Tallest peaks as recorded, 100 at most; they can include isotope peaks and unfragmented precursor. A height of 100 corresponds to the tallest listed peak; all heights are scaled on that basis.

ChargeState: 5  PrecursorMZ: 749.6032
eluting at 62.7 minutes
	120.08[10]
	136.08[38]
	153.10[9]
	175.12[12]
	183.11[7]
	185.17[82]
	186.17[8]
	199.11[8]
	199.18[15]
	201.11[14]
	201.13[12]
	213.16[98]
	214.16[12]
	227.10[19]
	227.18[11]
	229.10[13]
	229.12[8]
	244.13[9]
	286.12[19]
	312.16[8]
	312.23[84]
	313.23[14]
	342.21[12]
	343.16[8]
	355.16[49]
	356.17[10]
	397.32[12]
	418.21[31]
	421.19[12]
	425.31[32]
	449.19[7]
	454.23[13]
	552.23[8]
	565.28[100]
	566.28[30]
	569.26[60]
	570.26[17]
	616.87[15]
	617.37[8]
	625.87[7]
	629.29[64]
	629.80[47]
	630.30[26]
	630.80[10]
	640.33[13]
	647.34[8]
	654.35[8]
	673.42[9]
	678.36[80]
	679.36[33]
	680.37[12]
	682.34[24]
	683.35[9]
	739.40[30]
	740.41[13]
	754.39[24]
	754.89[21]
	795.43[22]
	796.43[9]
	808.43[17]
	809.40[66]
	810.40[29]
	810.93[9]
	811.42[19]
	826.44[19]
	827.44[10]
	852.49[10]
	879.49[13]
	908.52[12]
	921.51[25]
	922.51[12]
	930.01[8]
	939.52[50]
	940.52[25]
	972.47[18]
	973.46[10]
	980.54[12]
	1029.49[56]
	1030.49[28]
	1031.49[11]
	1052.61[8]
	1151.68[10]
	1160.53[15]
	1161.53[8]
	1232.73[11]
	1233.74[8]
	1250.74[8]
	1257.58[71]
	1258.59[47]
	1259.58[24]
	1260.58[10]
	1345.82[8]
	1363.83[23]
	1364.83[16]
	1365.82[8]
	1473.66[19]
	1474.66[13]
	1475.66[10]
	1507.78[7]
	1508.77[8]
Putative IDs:
1. IVVIPGKVEEVSLPEQVDIIISEPMGYMLFNER - firm
Modified residues: none; Molecular formula: C170H275N39O51S2; Matched intensity: 79%; Backbone bonds with an ion: 15 of 32; Measured neutral mass: 3742.980 Da
Peaks accounted for: imm(F) at 120.08 | imm(Y) at 136.08 | y1 at 175.12 | int. SL-H2O at 183.11 | a2 at 185.17 | a2 M+1 at 186.17 | int. PE-CO at 199.11 | int. II-CO at 199.18 | int. PM-CO at 201.11 | int. SL at 201.13 | b2 at 213.16 | b2 M+1 at 214.16 | int. PE at 227.10 | int. II at 227.18 | int. PM at 229.10 | int. VE at 229.12 | int. PMG at 286.12 | b3 at 312.23 | b3 M+1 at 313.23 | int. DII at 342.21 | int. QVD at 343.16 | int. PEQ at 355.16 | int. PEQ M+1 at 356.17 | a4 at 397.32 | y3 at 418.21 | b4 at 425.31 | int. PMGY at 449.19 | int. PEQV at 454.23 | y4 at 565.28 | y4 M+1 at 566.28 | int. PEQVD at 569.26 | int. PEQVD M+1 at 570.26 | b12-H2O^2 at 616.87 | b12-H2O^2 M+1 at 617.37 | b12^2 at 625.87 | y10^2 at 629.29 | y10^2 M+1 at 629.80 | y10^2 M+2 at 630.30 | y10^2 M+3 at 630.80 | int. PGKVEE at 640.33 | b13-H2O^2 at 673.42 | y5 at 678.36 | y5 M+1 at 679.36 | y5 M+2 at 680.37 | int. PEQVDI at 682.34 | int. PEQVDI M+1 at 683.35 | y6 at 809.40 | y6 M+1 at 810.40 | y7 at 972.47 | y7 M+1 at 973.46 | y8 at 1029.49 | y8 M+1 at 1030.49 | y8 M+2 at 1031.49 | y9 at 1160.53 | y9 M+1 at 1161.53 | b12-H2O at 1232.73 | b12-H2O M+1 at 1233.74 | b12 at 1250.74 | y10 at 1257.58 | y10 M+1 at 1258.59 | y10 M+2 at 1259.58 | y10 M+3 at 1260.58 | b13-H2O at 1345.82 | b13 at 1363.83 | b13 M+1 at 1364.83 | y12 at 1473.66 | y12 M+1 at 1474.66 | y12 M+2 at 1475.66

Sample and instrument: Source organism: Homo sapiens. Digestion: trypsin. Note that fragmentation was by HCD.